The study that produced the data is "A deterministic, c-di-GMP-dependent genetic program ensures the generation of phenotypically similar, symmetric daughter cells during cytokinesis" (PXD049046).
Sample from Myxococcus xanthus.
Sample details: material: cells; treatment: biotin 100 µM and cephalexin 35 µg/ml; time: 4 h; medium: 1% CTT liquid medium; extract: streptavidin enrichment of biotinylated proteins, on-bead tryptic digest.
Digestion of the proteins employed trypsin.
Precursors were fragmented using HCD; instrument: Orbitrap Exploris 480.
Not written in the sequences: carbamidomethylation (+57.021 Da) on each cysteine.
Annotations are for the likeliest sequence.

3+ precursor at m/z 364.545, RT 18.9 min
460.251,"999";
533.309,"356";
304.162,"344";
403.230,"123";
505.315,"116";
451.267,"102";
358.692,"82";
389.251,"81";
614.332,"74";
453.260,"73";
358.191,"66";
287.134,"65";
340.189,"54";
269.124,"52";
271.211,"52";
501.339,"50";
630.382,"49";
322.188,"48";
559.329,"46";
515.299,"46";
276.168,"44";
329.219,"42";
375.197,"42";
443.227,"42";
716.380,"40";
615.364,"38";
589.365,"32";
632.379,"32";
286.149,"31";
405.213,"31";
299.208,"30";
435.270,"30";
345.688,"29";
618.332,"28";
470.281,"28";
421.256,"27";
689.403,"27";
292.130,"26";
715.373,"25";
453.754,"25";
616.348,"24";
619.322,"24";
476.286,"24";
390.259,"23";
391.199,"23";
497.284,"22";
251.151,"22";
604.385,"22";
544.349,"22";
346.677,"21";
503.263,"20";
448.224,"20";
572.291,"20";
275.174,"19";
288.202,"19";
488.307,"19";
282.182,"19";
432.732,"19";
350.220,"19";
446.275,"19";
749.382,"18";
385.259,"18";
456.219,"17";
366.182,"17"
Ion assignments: y2 at 304.162; y3 at 403.230; y4 at 460.251; y6 at 616.348; b3 at 329.219; b4 at 476.286; b5 at 533.309; b6 at 632.379; b7 at 689.403; y2-H2O at 286.149; y2-NH3 at 287.134; y4-NH3 at 443.227; b5-H2O at 515.299; a5 at 505.315; a6 at 604.385; int. SFG at 292.130; int. SFGV at 391.199; int. LSFG at 405.213
Interpretation: KLSFGVGVER [99%]
Modified residues: none
Calculated mass: 1090.6135 Da
Matched intensity: 59%
Organism: Myxococcus xanthus